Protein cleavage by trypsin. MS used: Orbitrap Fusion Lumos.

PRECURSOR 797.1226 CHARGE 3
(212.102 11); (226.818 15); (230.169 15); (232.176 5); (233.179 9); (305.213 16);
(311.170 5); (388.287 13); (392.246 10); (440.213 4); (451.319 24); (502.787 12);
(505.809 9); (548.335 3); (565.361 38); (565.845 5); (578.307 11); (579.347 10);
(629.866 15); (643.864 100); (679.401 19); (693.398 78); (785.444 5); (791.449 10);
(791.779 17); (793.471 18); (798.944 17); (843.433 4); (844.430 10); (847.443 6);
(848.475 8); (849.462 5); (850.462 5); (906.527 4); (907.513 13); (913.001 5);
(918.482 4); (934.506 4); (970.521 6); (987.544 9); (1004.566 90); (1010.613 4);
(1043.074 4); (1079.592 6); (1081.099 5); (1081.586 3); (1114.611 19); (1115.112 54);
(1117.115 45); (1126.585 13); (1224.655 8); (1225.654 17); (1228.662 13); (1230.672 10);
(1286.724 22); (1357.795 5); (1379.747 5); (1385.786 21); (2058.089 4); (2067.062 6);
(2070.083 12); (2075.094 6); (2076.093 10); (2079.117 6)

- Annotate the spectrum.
  451.319 -> y1 +K(tmtpro), 565.361 -> y2 +N, 793.471 -> y4 +VE, 907.513 -> y5 +N, 1004.566 -> y6 +P, 502.787 -> y6^2, 1379.747 -> y9 +FEV, 906.527 -> y10^2 +K(tmtpro), 392.246 -> b1 +(tmtpro)-S, 578.307 -> b3 +GE, 1010.613 -> b4 +K(tmtpro), 505.809 -> b4^2, 579.347 -> b5^2 +F, 1286.724 -> b6 +E, 643.864 -> b6^2, 1385.786 -> b7 +V, 693.398 -> b7^2, 798.944 -> b9^2 +PN, 848.475 -> b10^2 +V, 913.001 -> b11^2 +E, 548.335 -> y2-NH3, 987.544 -> y6-NH3, 1357.795 -> a7, 791.449 -> p-NH3^3, 212.102 -> internal PN, 311.170 -> internal VPN, 440.213 -> internal EVPN, 305.213 -> tag ion, 791.779 -> p-NH3^3 M+1

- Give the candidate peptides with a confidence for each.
  (tmtpro)-SGEK(tmtpro)FEVPNVENK(tmtpro) (confident)